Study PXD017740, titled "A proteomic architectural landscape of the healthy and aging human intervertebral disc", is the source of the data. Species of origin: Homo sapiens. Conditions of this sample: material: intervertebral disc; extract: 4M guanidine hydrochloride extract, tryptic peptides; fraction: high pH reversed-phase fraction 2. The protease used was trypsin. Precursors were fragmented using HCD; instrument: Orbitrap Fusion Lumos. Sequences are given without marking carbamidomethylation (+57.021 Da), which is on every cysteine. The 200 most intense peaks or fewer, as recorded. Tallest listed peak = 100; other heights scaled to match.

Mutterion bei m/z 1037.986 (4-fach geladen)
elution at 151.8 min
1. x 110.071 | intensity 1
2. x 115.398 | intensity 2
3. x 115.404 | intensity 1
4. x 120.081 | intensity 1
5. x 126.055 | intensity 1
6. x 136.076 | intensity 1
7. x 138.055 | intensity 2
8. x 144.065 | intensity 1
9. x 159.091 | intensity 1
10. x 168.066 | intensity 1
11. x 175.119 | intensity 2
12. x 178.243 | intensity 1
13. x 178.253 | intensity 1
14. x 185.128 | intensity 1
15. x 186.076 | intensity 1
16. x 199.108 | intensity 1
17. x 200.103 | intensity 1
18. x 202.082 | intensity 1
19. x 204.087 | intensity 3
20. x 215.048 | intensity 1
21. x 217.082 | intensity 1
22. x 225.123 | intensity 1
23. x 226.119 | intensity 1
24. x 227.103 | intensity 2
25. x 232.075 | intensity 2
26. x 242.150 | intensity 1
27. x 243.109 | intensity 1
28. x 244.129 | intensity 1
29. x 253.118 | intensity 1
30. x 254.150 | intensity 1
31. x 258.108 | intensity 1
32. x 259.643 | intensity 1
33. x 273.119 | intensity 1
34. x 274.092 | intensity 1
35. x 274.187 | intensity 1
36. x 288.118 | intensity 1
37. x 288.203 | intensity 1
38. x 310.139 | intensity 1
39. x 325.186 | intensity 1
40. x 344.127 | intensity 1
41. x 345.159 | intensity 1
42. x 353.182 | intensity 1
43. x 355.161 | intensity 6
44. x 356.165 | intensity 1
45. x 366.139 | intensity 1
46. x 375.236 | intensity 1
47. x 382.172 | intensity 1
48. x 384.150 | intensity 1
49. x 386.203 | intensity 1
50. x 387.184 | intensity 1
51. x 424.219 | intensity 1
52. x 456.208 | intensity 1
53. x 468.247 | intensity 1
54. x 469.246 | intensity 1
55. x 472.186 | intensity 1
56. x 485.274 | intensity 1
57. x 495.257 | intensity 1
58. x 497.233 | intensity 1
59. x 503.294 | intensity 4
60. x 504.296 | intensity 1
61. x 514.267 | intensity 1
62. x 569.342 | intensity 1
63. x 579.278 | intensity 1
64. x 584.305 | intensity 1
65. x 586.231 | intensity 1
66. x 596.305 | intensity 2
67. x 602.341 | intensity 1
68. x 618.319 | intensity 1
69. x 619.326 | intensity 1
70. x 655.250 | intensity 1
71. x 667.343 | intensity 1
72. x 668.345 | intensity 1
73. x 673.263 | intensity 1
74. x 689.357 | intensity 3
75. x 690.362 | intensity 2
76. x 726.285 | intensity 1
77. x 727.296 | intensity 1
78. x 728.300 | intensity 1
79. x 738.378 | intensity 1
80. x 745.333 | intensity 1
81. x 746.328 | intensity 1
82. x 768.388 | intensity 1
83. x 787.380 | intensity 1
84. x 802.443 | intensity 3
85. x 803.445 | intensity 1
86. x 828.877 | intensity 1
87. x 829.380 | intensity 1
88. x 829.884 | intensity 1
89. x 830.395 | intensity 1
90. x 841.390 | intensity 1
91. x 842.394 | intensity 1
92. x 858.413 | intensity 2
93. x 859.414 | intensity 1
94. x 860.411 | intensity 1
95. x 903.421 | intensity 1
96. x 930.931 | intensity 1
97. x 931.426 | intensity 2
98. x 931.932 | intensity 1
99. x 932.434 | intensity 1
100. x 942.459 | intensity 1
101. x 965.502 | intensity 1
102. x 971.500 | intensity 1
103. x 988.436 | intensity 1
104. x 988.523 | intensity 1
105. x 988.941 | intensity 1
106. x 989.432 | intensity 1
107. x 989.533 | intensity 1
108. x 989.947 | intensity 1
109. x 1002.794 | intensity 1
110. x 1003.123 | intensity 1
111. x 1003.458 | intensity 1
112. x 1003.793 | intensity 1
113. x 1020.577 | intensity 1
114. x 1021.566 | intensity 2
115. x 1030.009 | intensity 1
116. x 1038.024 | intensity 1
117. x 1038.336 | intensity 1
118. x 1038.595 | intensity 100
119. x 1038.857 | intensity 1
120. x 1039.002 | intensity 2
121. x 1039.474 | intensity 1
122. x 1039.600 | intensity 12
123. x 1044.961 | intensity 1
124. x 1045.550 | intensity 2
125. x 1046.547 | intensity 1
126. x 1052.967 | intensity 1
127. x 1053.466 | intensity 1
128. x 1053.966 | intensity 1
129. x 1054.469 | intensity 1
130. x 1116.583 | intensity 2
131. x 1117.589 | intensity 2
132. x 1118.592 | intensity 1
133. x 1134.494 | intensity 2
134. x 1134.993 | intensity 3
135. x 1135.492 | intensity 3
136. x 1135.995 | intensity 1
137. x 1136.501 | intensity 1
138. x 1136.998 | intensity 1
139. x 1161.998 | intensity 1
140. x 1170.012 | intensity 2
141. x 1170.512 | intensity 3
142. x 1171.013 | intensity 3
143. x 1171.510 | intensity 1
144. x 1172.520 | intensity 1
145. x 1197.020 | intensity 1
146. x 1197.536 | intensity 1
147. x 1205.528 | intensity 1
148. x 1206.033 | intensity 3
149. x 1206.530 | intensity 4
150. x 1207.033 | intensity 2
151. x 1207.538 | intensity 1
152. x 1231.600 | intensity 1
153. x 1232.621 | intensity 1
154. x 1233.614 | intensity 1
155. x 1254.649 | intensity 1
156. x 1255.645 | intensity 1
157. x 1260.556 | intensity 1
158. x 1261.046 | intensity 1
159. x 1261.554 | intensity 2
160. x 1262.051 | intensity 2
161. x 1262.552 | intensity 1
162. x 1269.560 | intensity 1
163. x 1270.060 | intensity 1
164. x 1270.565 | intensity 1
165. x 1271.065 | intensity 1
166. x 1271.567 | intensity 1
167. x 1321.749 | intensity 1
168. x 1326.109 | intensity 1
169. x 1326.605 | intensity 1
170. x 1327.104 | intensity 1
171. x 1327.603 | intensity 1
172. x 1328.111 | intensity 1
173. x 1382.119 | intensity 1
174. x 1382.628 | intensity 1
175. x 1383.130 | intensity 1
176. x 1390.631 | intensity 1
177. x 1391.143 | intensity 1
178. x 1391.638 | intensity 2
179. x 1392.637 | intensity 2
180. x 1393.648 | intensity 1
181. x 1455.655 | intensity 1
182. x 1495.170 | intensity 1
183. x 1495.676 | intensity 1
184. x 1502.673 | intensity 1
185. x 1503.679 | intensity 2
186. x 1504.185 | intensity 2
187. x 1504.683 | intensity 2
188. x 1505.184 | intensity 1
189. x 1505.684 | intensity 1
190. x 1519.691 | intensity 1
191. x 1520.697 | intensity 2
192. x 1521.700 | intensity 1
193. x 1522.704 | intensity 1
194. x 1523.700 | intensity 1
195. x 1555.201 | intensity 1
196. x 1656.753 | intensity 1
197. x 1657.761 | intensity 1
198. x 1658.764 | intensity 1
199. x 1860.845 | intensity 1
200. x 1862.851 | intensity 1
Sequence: ACLQNSAIIATPEQLQAAYEDGFHQCDAGWLADQTVR via the M+1 peak (more likely than not); alternatively ACLQNSAIIATPEQLQAAYEDGFHQ(+0.98)CDAGWLADQTVR (less likely); alternatively ACLQNSAIIATPEQLQ(+0.98)AAYEDGFHQCDAGWLADQTVR (less likely)
Measured neutral mass: 4147.915 Da (M+1 peak)
Interpreted peaks (first sequence): 110.071: immonium H, 120.081: immonium F, 136.076: immonium Y, 159.091: immonium W, 175.119: y1, 232.075: b2, 273.119: int NSA, 274.187: y2, 345.159: b3, 355.161: int PEQ, 356.165: int PEQ M+1, 375.236: y3, 386.203: int NSAI, 456.208: int TPEQ, 468.247: int PEQL, 469.246: int PEQL M+1, 503.294: y4, 504.296: y4 M+1, 514.267: y9-H2O^2+, 596.305: int PEQLQ, 618.319: y5, 619.326: y5 M+1, 667.343: int PEQLQA, 668.345: int PEQLQA M+1, 689.357: y6, 690.362: y6 M+1, 728.300: b7-NH3, 745.333: b7, 802.443: y7, 803.445: y7 M+1, 828.877: y14^2+, 829.380: y14^2+ M+1, 829.884: y14^2+ M+2, 841.390: b8-NH3, 842.394: b8-NH3 M+1, 858.413: b8, 859.414: b8 M+1, 860.411: b8 M+2, 930.931: y16^2+, 931.426: y16^2+ M+1, 931.932: y16^2+ M+2, 932.434: y16^2+ M+3, 971.500: b9, 988.436: y17^2+, 988.523: y8, 988.941: y17^2+ M+1, 989.533: y8 M+1, 1045.550: y9, 1046.547: y9 M+1, 1052.967: y18^2+, 1053.466: y18^2+ M+1, 1053.966: y18^2+ M+2, 1054.469: y18^2+ M+3, 1116.583: y10, 1117.589: y10 M+1, 1118.592: y10 M+2, 1134.494: y19^2+, 1134.993: y19^2+ M+1, 1135.492: y19^2+ M+2, 1135.995: y19^2+ M+3, 1170.012: y20^2+, 1170.512: y20^2+ M+1, 1171.013: y20^2+ M+2, 1171.510: y20^2+ M+3, 1197.020: y21-NH3^2+, 1205.528: y21^2+, 1206.033: y21^2+ M+1, 1206.530: y21^2+ M+2, 1207.033: y21^2+ M+3, 1231.600: y11, 1260.556: y22-H2O^2+, 1261.046: y22-NH3^2+, 1261.554: y22-NH3^2+ M+1, 1262.051: y22-NH3^2+ M+2, 1262.552: y22-NH3^2+ M+3, 1269.560: y22^2+, 1270.060: y22^2+ M+1, 1270.565: y22^2+ M+2, 1271.065: y22^2+ M+3, 1326.109: y23^2+, 1326.605: y23^2+ M+1, 1327.104: y23^2+ M+2, 1327.603: y23^2+ M+3, 1391.638: y12, 1392.637: y12 M+1, 1393.648: y12 M+2, 1502.673: y13-NH3, 1503.679: y13-NH3 M+1, 1504.683: y13-NH3 M+2, 1505.684: y13-NH3 M+3, 1519.691: y13, 1520.697: y13 M+1, 1521.700: y13 M+2, 1522.704: y13 M+3, 1656.753: y14, 1657.761: y14 M+1, 1658.764: y14 M+2, 1860.845: y16